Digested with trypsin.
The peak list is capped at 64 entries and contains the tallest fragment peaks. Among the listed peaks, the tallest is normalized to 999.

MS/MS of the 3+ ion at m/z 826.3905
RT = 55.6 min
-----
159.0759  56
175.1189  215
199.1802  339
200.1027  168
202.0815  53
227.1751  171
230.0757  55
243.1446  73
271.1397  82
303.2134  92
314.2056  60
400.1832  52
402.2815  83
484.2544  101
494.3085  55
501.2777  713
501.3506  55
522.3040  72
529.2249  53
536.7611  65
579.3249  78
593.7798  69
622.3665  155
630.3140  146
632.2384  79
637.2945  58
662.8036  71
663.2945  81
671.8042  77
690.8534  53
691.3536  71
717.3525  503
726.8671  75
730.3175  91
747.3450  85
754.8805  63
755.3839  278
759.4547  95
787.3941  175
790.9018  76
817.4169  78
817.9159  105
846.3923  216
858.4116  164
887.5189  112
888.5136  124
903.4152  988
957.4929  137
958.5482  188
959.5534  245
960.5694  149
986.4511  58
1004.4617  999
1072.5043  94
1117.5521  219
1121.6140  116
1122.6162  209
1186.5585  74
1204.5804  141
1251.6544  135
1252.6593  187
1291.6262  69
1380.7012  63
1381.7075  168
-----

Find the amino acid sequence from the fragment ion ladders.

The neutral mass calculated from the precursor m/z 826.3905 and charge 3+ is 2476.150 Da.

The y ions, taken from the C-terminus, build up from water plus a proton (19.018):
y1 175.1189: +156.1011 = R
y? 501.2777: +326.1588 = a stretch of undetermined residues
y? 630.3140: +129.0363 = E
y? 717.3525: +87.0385 = S
y? 846.3923: +129.0398 = E
y? 903.4152: +57.0229 = G
y? 1004.4617: +101.0465 = T
y? 1117.5521: +113.0904 = L/I
y? 1204.5804: +87.0283 = S
y? 1291.6262: +87.0458 = S
From the final y ion to the full peptide (MH+): 1185.53 = a stretch of undetermined residues

From the N-terminus, the b series, with one proton (1.007) as its origin:
b2 227.1751: +226.1678 = a mass that would fit L/I + L/I
b3 314.2056: +87.0305 = S
b5 522.3040: +208.0984 = perhaps A + H (order unknown)
b6 579.3249: +57.0209 = G
b7 730.3175: +150.9926 = C(+47.98)
b8 858.4116: +128.0941 = K
b9 957.4929: +99.0813 = V
b10 1072.5043: +115.0114 = D
b11 1186.5585: +114.0542 = N

These singly charged ions give only part of the sequence: <226.1678>S<208.0984>GC(+47.98)KVDNSSLTGESE<326.1588>R. Mass does not tell L from I, so L stands for either.

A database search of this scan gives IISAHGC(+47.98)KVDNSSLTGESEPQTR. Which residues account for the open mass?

226.1678: II, 226.168 by calculation
208.0984: AH, 208.096 by calculation
326.1588: PQT, 326.159 by calculation
Whole peptide: calculated 2476.150 Da, measured 2476.150.

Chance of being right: 0.85
Fragment matches: 159.0759 (internal SA), 175.1189 (y_1), 199.1802 (a_2), 202.0815 (internal NS), 227.1751 (b_2), 230.0757 (internal DN), 314.2056 (b_3), 484.2544 (y_4-NH3), 494.3085 (a_5), 501.2777 (y_4), 522.3040 (b_5), 536.7611 (b_10(2+)), 579.3249 (b_6), 593.7798 (b_11(2+)), 630.3140 (y_5), 637.2945 (b_12(2+)), 671.8042 (b_13-H2O(2+)), 717.3525 (y_6), 730.3175 (b_7), 846.3923 (y_7), 858.4116 (b_8), 903.4152 (y_8), 957.4929 (b_9), 986.4511 (y_9-H2O), 1004.4617 (y_9), 1072.5043 (b_10), 1117.5521 (y_10), 1186.5585 (b_11), 1204.5804 (y_11), 1291.6262 (y_12)